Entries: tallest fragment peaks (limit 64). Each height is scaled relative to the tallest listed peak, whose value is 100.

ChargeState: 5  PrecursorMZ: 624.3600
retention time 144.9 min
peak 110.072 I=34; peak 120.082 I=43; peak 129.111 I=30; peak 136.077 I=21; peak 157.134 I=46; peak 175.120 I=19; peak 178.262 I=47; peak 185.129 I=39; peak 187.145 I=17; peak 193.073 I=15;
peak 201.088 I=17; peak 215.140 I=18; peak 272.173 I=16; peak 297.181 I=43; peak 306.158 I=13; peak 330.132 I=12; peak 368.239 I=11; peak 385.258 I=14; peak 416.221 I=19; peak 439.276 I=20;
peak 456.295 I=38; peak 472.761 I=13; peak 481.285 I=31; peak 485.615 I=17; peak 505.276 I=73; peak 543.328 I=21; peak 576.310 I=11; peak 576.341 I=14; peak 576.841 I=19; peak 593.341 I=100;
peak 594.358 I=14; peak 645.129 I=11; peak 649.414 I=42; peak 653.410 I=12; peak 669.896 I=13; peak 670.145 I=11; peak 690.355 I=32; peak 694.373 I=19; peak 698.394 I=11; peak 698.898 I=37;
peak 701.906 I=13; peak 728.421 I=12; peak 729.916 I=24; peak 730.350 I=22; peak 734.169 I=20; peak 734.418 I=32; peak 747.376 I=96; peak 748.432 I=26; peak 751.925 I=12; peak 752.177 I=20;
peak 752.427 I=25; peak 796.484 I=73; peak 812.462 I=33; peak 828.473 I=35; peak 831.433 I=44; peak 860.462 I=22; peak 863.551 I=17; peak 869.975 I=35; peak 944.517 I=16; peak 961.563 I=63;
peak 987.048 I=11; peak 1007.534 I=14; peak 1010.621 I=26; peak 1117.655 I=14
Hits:
1. IAEEVNASTRPVVLIAHSLGVPSAIHAIPR (probable, 90%)
Elemental formula: C139H233N41O40
Calculated mass: 3116.7459 Da
Precursor error: +5.7 ppm
Explained intensity: 23%
Bonds covered: 10 of 29
Taxon: Rhizobium etli
Neutral mass: 3116.764 Da
Annotated peaks:
peak 110.072 I=34 H immonium; peak 120.082 I=43 unknown; peak 129.111 I=30 unknown; peak 136.077 I=21 unknown; peak 157.134 I=46 a2; peak 175.120 I=19 y1; peak 178.262 I=47 unknown; peak 185.129 I=39 b2; peak 187.145 I=17 unknown; peak 193.073 I=15 unknown;
peak 201.088 I=17 unknown; peak 215.140 I=18 unknown; peak 272.173 I=16 y2; peak 297.181 I=43 y5++; peak 306.158 I=13 unknown; peak 330.132 I=12 internal AEE; peak 368.239 I=11 unknown; peak 385.258 I=14 y3; peak 416.221 I=19 unknown; peak 439.276 I=20 unknown;
peak 456.295 I=38 y4; peak 472.761 I=13 unknown; peak 481.285 I=31 y9++; peak 485.615 I=17 y14+++; peak 505.276 I=73 unknown; peak 543.328 I=21 unknown; peak 576.310 I=11 unknown; peak 576.341 I=14 unknown; peak 576.841 I=19 unknown; peak 593.341 I=100 unknown;
peak 594.358 I=14 unknown; peak 645.129 I=11 unknown; peak 649.414 I=42 unknown; peak 653.410 I=12 unknown; peak 669.896 I=13 unknown; peak 670.145 I=11 unknown; peak 690.355 I=32 unknown; peak 694.373 I=19 unknown; peak 698.394 I=11 unknown; peak 698.898 I=37 unknown;
peak 701.906 I=13 unknown; peak 728.421 I=12 unknown; peak 729.916 I=24 unknown; peak 730.350 I=22 unknown; peak 734.169 I=20 unknown; peak 734.418 I=32 unknown; peak 747.376 I=96 unknown; peak 748.432 I=26 unknown; peak 751.925 I=12 unknown; peak 752.177 I=20 unknown;
peak 752.427 I=25 unknown; peak 796.484 I=73 unknown; peak 812.462 I=33 unknown; peak 828.473 I=35 unknown; peak 831.433 I=44 unknown; peak 860.462 I=22 unknown; peak 863.551 I=17 unknown; peak 869.975 I=35 unknown; peak 944.517 I=16 b18++; peak 961.563 I=63 y9;
peak 987.048 I=11 unknown; peak 1007.534 I=14 unknown; peak 1010.621 I=26 unknown; peak 1117.655 I=14 y11

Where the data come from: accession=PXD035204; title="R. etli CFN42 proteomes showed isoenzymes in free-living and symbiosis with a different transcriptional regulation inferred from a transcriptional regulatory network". The sample analysed here came from Rhizobium etli CFN 42. Sample details: strain: CFN42; material: bacteroids from root nodules; setting: symbiosis with Phaseolus vulgaris; time: 18 days post-inoculation. Proteins were cut into peptides with trypsin. The instrument in this experiment was LTQ; ions were fragmented by HCD.